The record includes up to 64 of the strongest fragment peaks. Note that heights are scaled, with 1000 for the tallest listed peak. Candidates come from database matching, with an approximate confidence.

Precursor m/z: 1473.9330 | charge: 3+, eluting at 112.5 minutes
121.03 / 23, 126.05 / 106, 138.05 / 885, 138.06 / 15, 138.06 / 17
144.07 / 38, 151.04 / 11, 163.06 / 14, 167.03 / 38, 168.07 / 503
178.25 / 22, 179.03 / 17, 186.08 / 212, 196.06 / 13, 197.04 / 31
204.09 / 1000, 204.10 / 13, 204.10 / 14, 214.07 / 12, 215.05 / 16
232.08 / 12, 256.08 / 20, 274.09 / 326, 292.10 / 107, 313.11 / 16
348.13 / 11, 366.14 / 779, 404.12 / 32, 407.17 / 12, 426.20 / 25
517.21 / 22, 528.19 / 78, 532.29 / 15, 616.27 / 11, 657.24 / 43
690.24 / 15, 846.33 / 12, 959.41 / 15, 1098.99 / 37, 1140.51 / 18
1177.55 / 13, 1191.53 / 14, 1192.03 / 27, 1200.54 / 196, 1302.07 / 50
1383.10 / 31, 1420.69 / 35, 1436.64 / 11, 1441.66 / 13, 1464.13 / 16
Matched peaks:
| m/z | ion |
|---|---|
| 204.09 | HexNAc oxonium |
| 138.05 | HexNAc fragment oxonium |
| 366.14 | HexHexNAc oxonium |
| 168.07 | HexNAc-2H2O oxonium |
| 186.08 | HexNAc-H2O oxonium |
| 1200.54 | Y1++ |
| 528.19 | Hex2HexNAc oxonium |
| 1302.07 | Y2++ |
| 144.07 | HexNAc fragment oxonium |
| 1098.99 | Y0++ |
| 404.12 | b3 |
| 1383.10 | Y3++ |
| 517.21 | b4 |
| 1464.13 | Y4++ |
| 959.41 | b8 |
| 532.29 | y4 |
| 846.33 | b7 |
| 616.27 | b5 |
| 1436.64 | b12 |
ID: DQC(+57.02)IVDDITYNVNDTFHK with an N-glycan of about 2223 Da, composition not settled (90%)
Observed mass: 4418.777 Da

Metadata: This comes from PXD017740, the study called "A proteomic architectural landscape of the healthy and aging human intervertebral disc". Sample origin: Homo sapiens. Sample details: material: intervertebral disc; extract: 4M guanidine hydrochloride extract, tryptic peptides; fraction: high pH reversed-phase fraction 2. enzyme=trypsin. Instrument: Orbitrap Fusion Lumos; fragmentation: HCD.